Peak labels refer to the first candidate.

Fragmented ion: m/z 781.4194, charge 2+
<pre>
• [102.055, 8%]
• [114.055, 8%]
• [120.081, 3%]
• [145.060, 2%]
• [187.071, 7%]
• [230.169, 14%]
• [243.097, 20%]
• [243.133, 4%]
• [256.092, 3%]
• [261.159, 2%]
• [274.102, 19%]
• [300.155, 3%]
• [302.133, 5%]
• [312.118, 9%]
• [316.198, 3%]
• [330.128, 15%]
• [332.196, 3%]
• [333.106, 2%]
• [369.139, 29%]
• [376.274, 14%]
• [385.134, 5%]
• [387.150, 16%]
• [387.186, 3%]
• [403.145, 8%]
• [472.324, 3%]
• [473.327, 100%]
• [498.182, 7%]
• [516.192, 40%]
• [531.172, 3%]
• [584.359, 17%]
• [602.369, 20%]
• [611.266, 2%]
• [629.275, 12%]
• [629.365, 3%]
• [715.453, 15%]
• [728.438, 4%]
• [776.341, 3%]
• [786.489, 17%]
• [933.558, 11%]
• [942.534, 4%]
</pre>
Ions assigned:
376.274 → y1
473.327 → y2
602.369 → y3
715.453 → y4
786.489 → y5
933.558 → y6
114.055 → b1
243.097 → b2
330.128 → b3
387.150 → b4
516.192 → b5
629.275 → b6
776.341 → b7
584.359 → y3-18
312.118 → b3-18
369.139 → b4-18
498.182 → b5-18
611.266 → b6-18
302.133 → a3
145.060 → internal SG
187.071 → internal GE
243.133 → internal EL
256.092 → internal ESG-18
261.159 → internal LF
274.102 → internal ESG
300.155 → internal GEL
332.196 → internal LFA
387.186 → internal SGEL
403.145 → internal ESGE
102.055 → E immonium
120.081 → F immonium
230.169 → intact tag
Proposed peptide: [Acetyl]-AESGELFAIEPK[TMT6plex], 99%
Molecular formula: C68[13C]4H113N14[15N]O23; Error: +0.3 ppm; Cleavages seen: 11 of 11; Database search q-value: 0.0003; Neutral mass: 1560.824 Da; Stretches of unproven order: none

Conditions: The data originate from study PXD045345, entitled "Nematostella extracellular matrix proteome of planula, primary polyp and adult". The sample originates from Nematostella vectensis. Peptides were produced with trypsin as the protease. Instrument used: Q Exactive.